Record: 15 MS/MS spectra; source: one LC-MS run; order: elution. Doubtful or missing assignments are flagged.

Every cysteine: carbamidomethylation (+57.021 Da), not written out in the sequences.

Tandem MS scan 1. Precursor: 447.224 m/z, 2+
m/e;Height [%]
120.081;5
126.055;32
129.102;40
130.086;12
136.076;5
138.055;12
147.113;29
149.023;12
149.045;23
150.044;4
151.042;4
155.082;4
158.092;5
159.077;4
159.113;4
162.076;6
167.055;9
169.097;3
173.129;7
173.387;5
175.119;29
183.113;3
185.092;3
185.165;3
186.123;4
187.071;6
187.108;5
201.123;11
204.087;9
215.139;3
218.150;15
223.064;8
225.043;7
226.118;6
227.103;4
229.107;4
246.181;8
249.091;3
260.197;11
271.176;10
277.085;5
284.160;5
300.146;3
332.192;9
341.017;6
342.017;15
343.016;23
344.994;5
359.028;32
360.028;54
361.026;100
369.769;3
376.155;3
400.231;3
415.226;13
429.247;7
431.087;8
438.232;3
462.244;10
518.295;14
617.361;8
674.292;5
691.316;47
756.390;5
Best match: M[Oxidation]EVSVGQK
Estimated confidence: 50%
Could also be: anything else (confidence 50%)
Ion assignments: y1-H2O 129.102; y1-NH3 130.086; y1 147.113; a2 249.091; b2 277.085; y3 332.192; b3 376.155; parent-CH4SO^2+ 415.226; y5 518.295; y6 617.361

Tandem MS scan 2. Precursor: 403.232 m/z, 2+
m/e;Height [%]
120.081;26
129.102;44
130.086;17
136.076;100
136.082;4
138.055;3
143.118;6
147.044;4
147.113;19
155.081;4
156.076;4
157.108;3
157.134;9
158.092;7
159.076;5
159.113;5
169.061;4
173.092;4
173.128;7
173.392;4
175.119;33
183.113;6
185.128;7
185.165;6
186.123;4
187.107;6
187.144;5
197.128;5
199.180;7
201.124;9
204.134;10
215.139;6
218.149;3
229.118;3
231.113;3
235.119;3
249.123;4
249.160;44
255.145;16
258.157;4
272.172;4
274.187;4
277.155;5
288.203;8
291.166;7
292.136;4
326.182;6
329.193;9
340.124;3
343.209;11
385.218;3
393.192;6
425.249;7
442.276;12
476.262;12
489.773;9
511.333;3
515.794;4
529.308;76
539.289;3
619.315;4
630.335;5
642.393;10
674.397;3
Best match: YLSVAPR
Estimated confidence: 95%
Ion assignments: immonium Y 136.076; y1-H2O 157.108; y1-NH3 158.092; internal SV-CO 159.113; internal LS-CO 173.128; y1 175.119; internal LS-H2O 183.113; internal SV 187.107; internal LS 201.124; a2 249.160; y2-NH3 255.145; y2 272.172; b2 277.155; y3-NH3 326.182; y3 343.209; y4-NH3 425.249; y4 442.276; y5 529.308; y6 642.393

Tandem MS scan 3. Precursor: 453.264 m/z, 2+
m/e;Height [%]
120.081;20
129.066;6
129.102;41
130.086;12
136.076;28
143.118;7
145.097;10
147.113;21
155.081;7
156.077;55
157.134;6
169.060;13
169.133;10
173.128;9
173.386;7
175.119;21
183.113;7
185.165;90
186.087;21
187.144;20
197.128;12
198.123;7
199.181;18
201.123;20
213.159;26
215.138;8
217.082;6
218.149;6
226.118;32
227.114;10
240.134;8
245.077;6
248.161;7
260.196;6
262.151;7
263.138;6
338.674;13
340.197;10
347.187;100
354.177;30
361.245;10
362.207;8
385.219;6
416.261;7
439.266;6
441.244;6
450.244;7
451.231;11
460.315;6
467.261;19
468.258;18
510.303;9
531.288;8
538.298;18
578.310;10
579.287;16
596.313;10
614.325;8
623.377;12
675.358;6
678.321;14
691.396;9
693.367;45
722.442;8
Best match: LVPQQLAH
Estimated confidence: 95%
Ion assignments: y1 156.077; internal VP-CO 169.133; a2 185.165; internal VP 197.128; b2 213.159; y4-NH3^2+ 226.118; y2 227.114; y6-NH3^2+ 338.674; y3 340.197; y6^2+ 347.187; internal PQQ 354.177; internal QQLA 441.244; y4-H2O 450.244; y4-NH3 451.231; internal PQQL 467.261; y4 468.258; internal PQQLA 538.298; y5-NH3 579.287; y5 596.313; y6 693.367

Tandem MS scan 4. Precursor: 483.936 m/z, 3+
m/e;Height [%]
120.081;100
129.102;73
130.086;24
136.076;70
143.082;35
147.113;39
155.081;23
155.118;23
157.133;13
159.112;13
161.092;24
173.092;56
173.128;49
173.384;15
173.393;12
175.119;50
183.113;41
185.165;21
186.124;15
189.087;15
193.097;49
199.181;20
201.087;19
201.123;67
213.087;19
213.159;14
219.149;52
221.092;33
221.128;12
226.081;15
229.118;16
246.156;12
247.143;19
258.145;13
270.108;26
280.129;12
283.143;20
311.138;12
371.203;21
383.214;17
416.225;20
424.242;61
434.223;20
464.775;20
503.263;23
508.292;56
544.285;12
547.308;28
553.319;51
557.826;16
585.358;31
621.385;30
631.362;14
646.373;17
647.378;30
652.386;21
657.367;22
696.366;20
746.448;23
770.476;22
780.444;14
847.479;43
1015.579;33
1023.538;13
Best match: STFVSSAGKPLVEK
Estimated confidence: 98%
Ion assignments: immonium F 120.081; y1-H2O 129.102; y1-NH3 130.086; y1 147.113; a2 161.092; b2 189.087; y2-H2O 258.145; y9^2+ 464.775; y10^2+ 508.292; y11^2+ 557.826; y5 585.358; y12^2+ 631.362; y7 770.476; y10 1015.579

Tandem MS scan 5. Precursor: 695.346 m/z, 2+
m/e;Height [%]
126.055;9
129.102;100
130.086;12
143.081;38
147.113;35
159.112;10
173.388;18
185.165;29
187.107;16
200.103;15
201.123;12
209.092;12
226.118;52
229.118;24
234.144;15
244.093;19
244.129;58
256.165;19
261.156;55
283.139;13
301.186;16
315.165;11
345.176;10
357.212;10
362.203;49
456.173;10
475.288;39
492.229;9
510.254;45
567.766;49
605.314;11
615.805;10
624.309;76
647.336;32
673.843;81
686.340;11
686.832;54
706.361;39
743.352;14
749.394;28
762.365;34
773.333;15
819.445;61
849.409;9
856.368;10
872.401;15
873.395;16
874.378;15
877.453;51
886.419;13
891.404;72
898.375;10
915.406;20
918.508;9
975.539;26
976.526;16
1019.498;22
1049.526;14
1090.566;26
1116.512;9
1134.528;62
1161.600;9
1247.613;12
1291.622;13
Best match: no confident match

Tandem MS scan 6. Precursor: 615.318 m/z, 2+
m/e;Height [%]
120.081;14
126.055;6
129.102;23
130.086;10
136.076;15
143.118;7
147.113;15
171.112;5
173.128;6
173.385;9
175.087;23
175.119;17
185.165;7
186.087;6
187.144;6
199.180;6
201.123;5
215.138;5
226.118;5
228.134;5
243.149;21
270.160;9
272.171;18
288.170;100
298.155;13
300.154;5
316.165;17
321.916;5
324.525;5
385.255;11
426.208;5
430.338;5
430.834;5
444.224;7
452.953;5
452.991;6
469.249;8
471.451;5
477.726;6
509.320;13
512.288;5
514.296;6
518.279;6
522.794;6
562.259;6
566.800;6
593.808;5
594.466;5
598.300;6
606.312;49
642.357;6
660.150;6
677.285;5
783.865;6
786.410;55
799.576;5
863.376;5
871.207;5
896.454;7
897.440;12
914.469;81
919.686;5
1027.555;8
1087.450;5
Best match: no peptide assigned

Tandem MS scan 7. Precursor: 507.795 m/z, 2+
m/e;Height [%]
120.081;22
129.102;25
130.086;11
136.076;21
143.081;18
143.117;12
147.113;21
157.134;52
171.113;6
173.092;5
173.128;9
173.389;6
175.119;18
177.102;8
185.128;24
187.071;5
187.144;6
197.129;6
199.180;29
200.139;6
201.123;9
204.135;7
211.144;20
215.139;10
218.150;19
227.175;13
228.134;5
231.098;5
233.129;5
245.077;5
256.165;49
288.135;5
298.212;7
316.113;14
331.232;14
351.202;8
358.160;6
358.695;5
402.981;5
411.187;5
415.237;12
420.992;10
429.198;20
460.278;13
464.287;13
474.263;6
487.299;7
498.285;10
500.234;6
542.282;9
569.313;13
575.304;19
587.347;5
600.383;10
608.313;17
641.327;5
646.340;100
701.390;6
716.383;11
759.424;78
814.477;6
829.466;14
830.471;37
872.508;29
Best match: AALIADEIAK
Estimated confidence: 99%
Ion assignments: y1-H2O 129.102; y1-NH3 130.086; b2 143.081; y1 147.113; y2-H2O 200.139; y2-NH3 201.123; y2 218.150; b3 256.165; internal ALI 298.212; internal ADE 316.113; y3 331.232; internal DEI 358.160; internal IADE 429.198; y4 460.278; y5 575.304; y6 646.340; y7 759.424; y8 872.508

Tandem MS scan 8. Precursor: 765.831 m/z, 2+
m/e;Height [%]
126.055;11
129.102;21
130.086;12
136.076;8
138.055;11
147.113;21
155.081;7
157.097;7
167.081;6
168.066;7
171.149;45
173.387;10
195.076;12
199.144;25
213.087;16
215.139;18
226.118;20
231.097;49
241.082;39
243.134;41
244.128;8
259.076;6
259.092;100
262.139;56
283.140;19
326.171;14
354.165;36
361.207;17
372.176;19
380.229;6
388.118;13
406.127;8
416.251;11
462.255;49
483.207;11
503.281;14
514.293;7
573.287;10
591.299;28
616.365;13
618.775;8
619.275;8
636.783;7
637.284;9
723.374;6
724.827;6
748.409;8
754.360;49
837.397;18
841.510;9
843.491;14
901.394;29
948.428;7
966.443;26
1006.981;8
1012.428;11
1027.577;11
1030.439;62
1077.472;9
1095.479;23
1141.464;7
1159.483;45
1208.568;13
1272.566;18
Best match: unidentified

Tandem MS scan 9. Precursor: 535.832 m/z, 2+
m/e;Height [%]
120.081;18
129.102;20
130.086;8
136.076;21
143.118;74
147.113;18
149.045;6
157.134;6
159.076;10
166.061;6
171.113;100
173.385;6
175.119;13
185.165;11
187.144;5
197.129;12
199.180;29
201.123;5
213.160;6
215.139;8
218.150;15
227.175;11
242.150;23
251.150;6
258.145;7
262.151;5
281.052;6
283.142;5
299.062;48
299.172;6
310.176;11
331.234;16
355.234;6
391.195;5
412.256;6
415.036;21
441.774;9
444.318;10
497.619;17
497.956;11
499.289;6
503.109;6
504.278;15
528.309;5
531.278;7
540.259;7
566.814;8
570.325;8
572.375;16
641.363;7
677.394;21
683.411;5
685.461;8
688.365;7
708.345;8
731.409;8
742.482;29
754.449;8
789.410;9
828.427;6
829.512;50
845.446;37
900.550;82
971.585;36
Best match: VAQSLKSPLK
Estimated confidence: 75%
Could also be: anything else (confidence 25%)
Ion assignments: y1-H2O 129.102; y1-NH3 130.086; a2 143.118; y1 147.113; b2 171.113; b3 299.172; y8-H2O^2+ 441.774; b5 499.289; y5 572.375; y6 685.461; y8 900.550; y9 971.585

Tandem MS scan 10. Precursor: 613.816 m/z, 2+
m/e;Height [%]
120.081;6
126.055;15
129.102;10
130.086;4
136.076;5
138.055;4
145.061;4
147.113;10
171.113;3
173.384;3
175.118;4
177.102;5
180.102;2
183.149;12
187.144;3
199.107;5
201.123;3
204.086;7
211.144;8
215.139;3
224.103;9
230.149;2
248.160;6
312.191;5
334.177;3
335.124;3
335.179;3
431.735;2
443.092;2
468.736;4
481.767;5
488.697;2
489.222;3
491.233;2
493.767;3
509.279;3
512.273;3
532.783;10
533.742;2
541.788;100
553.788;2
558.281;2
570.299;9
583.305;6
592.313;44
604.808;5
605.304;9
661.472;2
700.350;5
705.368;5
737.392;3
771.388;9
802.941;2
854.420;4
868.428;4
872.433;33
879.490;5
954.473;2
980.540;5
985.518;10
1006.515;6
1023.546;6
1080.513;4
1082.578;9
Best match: none found

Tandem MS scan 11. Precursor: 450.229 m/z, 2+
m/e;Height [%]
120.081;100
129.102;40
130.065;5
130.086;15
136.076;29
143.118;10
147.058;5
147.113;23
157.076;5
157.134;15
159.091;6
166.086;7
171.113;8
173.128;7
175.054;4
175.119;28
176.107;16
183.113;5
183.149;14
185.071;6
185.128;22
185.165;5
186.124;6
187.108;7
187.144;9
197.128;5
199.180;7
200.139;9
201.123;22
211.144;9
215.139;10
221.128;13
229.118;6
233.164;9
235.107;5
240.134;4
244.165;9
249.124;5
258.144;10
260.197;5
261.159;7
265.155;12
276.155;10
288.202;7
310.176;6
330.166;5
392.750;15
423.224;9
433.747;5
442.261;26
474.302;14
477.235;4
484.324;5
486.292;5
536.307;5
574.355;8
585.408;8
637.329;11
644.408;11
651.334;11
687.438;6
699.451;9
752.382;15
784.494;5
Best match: FTDLFEK
Estimated confidence: 45%
Could also be: FTDIFEK (confidence 45%)
These differ only by I and L, which have the same mass.
Ion assignments, taking the likeliest candidate: immonium F 120.081; y1-H2O 129.102; y1-NH3 130.086; y1 147.113; a2 221.128; b2 249.124; y2-H2O 258.144; y2 276.155; internal TDL 330.166; y3 423.224; b4 477.235; y4 536.307; y5 651.334; y6 752.382

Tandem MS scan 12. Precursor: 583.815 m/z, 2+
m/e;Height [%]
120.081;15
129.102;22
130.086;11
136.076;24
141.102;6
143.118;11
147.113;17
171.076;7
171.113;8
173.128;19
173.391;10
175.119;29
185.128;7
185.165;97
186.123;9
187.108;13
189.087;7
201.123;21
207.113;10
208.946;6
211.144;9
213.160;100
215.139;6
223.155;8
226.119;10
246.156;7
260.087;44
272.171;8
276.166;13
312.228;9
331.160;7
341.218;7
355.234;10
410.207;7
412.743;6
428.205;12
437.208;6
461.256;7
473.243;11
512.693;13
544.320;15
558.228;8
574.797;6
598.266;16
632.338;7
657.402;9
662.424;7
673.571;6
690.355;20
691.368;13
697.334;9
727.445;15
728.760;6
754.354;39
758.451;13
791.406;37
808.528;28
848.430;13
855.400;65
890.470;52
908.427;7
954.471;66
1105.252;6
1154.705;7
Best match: no peptide assigned

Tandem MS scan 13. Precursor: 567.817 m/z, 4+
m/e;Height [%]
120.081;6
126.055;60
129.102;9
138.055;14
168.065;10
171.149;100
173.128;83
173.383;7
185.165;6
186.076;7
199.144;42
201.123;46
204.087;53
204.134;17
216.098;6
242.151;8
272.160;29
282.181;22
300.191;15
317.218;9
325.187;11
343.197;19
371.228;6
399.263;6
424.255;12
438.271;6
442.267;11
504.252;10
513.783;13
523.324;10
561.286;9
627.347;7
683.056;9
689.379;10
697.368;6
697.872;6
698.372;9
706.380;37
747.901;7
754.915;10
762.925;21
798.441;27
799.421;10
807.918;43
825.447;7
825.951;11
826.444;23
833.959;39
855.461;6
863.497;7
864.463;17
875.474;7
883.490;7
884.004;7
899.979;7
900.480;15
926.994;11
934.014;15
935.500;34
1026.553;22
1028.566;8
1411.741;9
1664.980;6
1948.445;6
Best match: none found

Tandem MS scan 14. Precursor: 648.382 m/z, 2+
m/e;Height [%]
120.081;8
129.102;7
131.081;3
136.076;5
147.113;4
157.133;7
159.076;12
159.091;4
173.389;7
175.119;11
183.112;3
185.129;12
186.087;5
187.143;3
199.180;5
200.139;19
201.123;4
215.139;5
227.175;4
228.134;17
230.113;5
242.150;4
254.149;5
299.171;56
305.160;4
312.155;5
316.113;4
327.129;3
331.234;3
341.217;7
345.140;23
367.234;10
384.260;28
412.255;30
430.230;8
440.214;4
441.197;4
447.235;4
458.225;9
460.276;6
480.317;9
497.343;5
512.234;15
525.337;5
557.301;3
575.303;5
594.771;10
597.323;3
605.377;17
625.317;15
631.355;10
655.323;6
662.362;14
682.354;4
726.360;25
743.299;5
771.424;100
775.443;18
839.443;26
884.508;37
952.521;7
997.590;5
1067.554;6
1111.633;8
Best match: LANIIPVEDAIK
Estimated confidence: 70%
Could also be: IANIIPVEDAIK (confidence 25%)
These differ only by I and L, which have the same mass.
Ion assignments, taking the likeliest candidate: y1-H2O 129.102; y1 147.113; a2 157.133; b2 185.129; internal AN 186.087; internal II-CO 199.180; internal NI-CO 200.139; internal II 227.175; internal NI 228.134; b3 299.171; internal EDA 316.113; y3 331.234; internal NII 341.217; a4 384.260; b4 412.255; internal PVED 441.197; a5 497.343; internal PVEDA 512.234; b5 525.337; y5 575.303; internal PVEDAI 625.317; y7 771.424; y8 884.508; y9 997.590; y10 1111.633
Probable second peptide in the scan: TGADIIAM[Oxidation]SFVR (2+, m/z 648.83): b2 159.076; y1 175.119; b3 230.113; b4 345.140; b5 458.225; y5 655.323; y6 726.360; y7 839.443; y8 952.521; y9 1067.554

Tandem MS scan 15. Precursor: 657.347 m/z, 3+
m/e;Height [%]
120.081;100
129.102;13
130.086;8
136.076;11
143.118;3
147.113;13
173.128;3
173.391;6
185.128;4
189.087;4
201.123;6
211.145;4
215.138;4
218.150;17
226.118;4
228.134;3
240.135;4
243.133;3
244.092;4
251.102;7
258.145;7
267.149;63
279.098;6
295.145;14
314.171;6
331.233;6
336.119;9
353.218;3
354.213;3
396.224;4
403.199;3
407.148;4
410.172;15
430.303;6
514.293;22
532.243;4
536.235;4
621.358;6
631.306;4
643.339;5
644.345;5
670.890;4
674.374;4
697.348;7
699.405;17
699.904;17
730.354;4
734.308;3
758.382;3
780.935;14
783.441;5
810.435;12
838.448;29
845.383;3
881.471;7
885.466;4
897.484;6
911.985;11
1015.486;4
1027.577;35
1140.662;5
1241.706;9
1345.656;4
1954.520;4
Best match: not identified

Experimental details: Recorded for this sample: organism: human gut microbiota; material: fecal microbes (stool). Peptides were generated by digestion with trypsin. Spectra were recorded on Orbitrap Fusion using HCD fragmentation.